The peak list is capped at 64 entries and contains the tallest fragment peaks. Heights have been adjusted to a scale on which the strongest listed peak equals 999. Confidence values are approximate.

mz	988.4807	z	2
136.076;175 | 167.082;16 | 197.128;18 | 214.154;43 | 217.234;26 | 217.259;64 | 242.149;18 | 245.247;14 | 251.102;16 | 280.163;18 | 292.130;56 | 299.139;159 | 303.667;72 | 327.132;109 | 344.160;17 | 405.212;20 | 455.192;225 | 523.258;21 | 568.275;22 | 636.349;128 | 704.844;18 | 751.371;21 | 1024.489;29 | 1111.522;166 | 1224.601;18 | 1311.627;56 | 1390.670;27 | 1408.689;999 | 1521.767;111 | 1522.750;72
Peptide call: YYQLPSISC(+57.02)LDLNFSR
Match probability: 99%
Mods: carbamidomethylation on C9 | Formula: C89H134N22O27S | Calculated mass: 1974.9509 Da | Backbone bonds with an ion: 10 of 15 | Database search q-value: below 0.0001 | Protein match: Acyl-CoA thioesterase/BAAT N-terminal domain-containing protein (IGS65_004830, A0AAX1K623) | Protein's organism: Streptococcus mutans | Neutral mass: 1974.947 Da | Stretches of unproven order: C9-L10, N13-R16
Explained peaks:
| m/z | ion |
|---|---|
| 523.258 | y4 |
| 636.349 | y5 +L |
| 751.371 | y6 +D |
| 1024.489 | y8 +C(+57.02)L |
| 1111.522 | y9 +S |
| 1224.601 | y10 +I |
| 1311.627 | y11 +S |
| 1408.689 | y12 +P |
| 704.844 | y12²⁺ |
| 1521.767 | y13 +L |
| 327.132 | b2 +YY |
| 455.192 | b3 +Q |
| 568.275 | b4 +L |
| 1390.670 | y12-H2O |
| 299.139 | a2 |
| 214.154 | internal QL-CO |
| 242.149 | internal QL |
| 292.130 | internal YQ |
| 405.212 | internal YQL |
| 136.076 | imm Y |

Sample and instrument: The biological source of the sample is Streptococcus mutans serotype C. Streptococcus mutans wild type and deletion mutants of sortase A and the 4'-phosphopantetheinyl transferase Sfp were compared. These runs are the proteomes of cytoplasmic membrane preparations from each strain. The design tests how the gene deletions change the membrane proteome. Sample conditions: material: cytoplasmic membrane; medium: Terleckyj defined medium; genotype: wild type. The digestion used trypsin. The instrument used was Q Exactive HF.